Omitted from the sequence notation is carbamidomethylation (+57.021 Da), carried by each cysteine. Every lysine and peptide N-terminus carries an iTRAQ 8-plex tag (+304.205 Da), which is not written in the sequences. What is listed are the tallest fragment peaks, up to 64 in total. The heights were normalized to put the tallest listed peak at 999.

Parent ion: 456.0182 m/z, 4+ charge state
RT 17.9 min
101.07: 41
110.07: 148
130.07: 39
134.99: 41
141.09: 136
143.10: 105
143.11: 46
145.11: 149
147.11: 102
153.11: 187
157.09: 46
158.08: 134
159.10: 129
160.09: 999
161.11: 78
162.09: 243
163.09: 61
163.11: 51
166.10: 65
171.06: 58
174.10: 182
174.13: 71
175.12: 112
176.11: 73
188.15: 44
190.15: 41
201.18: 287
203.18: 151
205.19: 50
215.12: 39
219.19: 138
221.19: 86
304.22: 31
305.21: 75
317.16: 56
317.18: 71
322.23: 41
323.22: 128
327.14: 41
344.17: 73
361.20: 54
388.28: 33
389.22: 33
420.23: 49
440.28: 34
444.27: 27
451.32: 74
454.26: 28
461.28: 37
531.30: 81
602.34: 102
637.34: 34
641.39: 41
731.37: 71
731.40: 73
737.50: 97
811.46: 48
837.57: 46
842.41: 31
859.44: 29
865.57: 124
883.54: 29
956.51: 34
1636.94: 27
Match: KQPQEAAVWR
Match probability: 0.90
Mods: only the fixed ones; Explained intensity: 16%; Cleavages seen: 8 of 9; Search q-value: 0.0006; Residues the ladder does not order: A7-V8
Matched peaks: immonium Q = 101.07, y1 = 175.12, whole tag = 305.21, y2-NH3 = 344.17, y2 = 361.20, y4 = 531.30, y5 = 602.34, y6 = 731.37, b1 = 737.50, a2 = 837.57, y7-NH3 = 842.41, y7 = 859.44, b2 = 865.57, y8 = 956.51

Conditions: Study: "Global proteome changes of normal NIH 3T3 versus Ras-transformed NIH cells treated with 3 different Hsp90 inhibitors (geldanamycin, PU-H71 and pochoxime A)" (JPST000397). Origin (species): Mus musculus. Sample conditions: material: cultured fibroblast cells; time: 24 h treatment; medium: DMEM with 10% fetal bovine serum; mixed in run: normal NIH-3T3 and Ras-transformed NIH-3T3 cells treated with vehicle (DMSO), geldanamycin, PU-H71 or pochoxime A. Digestion was done with trypsin. The mass spectrometer was TripleTOF 5600.